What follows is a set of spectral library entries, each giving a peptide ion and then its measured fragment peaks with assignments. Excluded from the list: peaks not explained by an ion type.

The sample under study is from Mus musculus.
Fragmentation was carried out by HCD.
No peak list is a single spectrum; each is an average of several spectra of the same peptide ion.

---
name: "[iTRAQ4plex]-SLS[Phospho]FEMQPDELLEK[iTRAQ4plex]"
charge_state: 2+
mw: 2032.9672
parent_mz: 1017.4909
x: [968.501,987.547,291.215,690.357,949.457,414.246,533.336,420.257,232.141,561.316,145.109,821.397,775.471,646.428,402.247,345.224,204.146,342.128,1246.650,1375.702,120.081,1098.578,455.212,534.332,1115.613,788.328,213.087,1161.543,757.458,101.071,1592.788,1290.579,317.230,1591.781,226.119,1403.663,1097.609,102.055,890.499,1047.443,260.107,1523.751,1357.673,185.092,245.076,1522.762]
ab: [100,86,81,64,55,49,44,42,39,35,31,28,27,24,20,19,15,14,14,13,11,11,10,10,9,9,8,8,8,7,7,7,7,7,6,5,5,5,5,5,3,3,2,2,2,2]
annotation: ["precursor-H3PO4^2","y7","y1","b5-H3PO4","b7-H3PO4","b3-H3PO4","y3","y2","b1","b4-H3PO4","intact tag","b6-H3PO4","y5","y4","y2-H2O","b2","a1","int. PDE","y9","y10","F immonium","y8-NH3","int. PDEL","y3 M+1","y8","b5","int. PD","b9-H3PO4","y5-H2O","Q immonium","y12-H3PO4 M+1","b10-H3PO4","a2","y12-H3PO4","int. QP","b11-H3PO4","y8-H2O","E immonium","y6","b7","int. MQ","y11 M+1","y10-H2O","int. PD-CO","int. DE","y11"]
How sure: confident, 99%

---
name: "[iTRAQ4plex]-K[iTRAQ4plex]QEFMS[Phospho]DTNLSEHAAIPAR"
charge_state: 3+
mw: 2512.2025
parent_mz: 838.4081
x: [343.209,598.369,805.752,527.331,676.332,735.428,951.503,110.072,175.119,568.787,368.217,1136.570,864.472,326.182,456.294,674.409,732.874,821.479,909.441,411.242,476.759,944.959,145.109,980.479,476.257,640.342,532.796,209.104,1064.589,337.708,619.309,1351.659,545.364,840.912,511.273,417.307,1464.741,1680.817,1178.630,102.055,933.493,169.097,1037.019,776.390,793.487,1021.539,675.420,1279.677,267.109,354.141,393.225,120.081,280.141,732.364,631.831,216.098,846.461,432.740,158.092,589.821,181.109]
ab: [100,98,79,72,70,69,69,67,48,48,39,33,30,28,28,27,27,21,19,18,18,16,16,16,15,13,13,13,12,12,12,11,10,10,10,10,8,8,8,8,7,7,7,6,6,6,6,6,6,6,6,6,5,5,5,5,5,5,4,4,4]
annotation: ["y3","y6","precursor-H3PO4^3","y5","b9-H3PO4^2","y7","y9","H immonium","y1","b7-H3PO4^2","y7^2","b7-H3PO4","y8","y3-NH3","y4","b3","b10-H3PO4^2","b4","b13-H3PO4^2","b4^2","b5^2","b14-H3PO4^2","intact tag","b15-H3PO4^2","y9^2","y12^2","y10^2","int. HA","y10","b3^2","b8-H3PO4^2","b9-H3PO4","b2","b12-H3PO4^2","b6-H3PO4^2","b1","b10-H3PO4","b12-H3PO4","y11","E immonium","y9-H2O","int. PA","b16-H3PO4^2","b11-H3PO4^2","a4","b6-H3PO4","b3 M+1","y12","int. EH","int. SEH","int. HAAI","F immonium","int. HAA","y14-H3PO4^2","y12-NH3^2","int. TN","y8-H2O","y8^2","y1-NH3","y11^2","int. HA-CO"]
How sure: confident, 99%